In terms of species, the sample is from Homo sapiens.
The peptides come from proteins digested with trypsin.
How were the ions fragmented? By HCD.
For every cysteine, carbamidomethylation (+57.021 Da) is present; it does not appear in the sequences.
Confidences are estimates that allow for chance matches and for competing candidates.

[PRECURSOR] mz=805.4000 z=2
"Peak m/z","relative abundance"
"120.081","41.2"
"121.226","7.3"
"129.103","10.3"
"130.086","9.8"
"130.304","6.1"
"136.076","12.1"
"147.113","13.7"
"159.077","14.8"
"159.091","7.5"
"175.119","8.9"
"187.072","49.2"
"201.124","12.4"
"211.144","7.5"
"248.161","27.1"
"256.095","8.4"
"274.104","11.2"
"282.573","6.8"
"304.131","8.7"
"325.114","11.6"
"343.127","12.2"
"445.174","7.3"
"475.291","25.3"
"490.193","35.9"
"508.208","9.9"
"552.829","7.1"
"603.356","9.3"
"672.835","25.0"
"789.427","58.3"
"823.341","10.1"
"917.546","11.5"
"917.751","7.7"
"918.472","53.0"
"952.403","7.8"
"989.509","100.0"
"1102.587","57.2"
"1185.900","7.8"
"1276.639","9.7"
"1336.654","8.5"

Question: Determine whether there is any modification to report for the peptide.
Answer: No modifications to list.

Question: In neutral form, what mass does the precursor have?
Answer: 1608.785 Da. Working: subtract the proton mass 1.00728 from the m/z, then multiply by 2.

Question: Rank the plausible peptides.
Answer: DASSFLAEWQNITK
Assignment confidence: confident, 99%

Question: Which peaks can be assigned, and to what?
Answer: 120.081 imm F; 129.103 y1-H2O; 130.086 y1-NH3; 147.113 y1; 159.077 a2; 159.091 imm W; 187.072 b2; 248.161 y2; 256.095 b3-H2O; 274.104 b3; 343.127 b4-H2O; 475.291 y4; 490.193 b5-H2O; 508.208 b5; 603.356 y5; 789.427 y6; 918.472 y7; 989.509 y8; 1102.587 y9

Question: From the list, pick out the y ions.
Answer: y1, y2, y4, y5, y6, y7, y8 and y9.

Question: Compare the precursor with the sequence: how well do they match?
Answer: m/z calculated: 805.3965. Resulting error: +4.4 ppm.

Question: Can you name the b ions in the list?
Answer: b2, b3 and b5.